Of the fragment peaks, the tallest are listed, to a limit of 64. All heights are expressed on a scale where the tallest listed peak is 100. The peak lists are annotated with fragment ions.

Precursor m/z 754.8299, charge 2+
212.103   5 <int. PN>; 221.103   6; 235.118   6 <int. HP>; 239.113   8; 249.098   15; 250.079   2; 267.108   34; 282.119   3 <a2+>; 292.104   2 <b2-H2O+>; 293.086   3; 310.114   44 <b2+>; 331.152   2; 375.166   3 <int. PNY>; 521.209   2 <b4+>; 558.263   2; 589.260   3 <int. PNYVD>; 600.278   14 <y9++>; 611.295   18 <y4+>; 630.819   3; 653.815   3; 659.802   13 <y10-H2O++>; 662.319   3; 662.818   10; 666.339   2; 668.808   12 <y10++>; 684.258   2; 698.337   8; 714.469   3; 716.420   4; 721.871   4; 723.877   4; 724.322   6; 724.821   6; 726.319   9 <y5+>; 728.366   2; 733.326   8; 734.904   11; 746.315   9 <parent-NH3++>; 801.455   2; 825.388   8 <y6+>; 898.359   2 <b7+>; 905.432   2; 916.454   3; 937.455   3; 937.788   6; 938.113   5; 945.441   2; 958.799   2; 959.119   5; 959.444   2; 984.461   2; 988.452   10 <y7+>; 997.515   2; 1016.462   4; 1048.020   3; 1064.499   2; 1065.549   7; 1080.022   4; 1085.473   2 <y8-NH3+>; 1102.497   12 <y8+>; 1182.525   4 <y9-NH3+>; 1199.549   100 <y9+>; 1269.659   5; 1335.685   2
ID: [Carbamyl]-EHPNYVDC[Carbamidomethyl]YLR - 0.99
Modified residues: carbamylation on the N-terminus and carbamidomethylation on C8
Matched intensity: 57%
Source protein: RNA polymerase-associated protein CTR9 homolog (CTR9, Q6PD62)
Location: 526-536
Measured neutral mass: 1507.645 Da
Order not fixed by the main ion series: C8-R11

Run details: The sample was sourced from Homo sapiens. Sample details: strain: BT-474; material: cultured breast cancer cells; extract: full proteome, hydrophilic strong anion exchange fractionation; fraction: 19. Digestion enzyme: trypsin. Fragmentation type: HCD.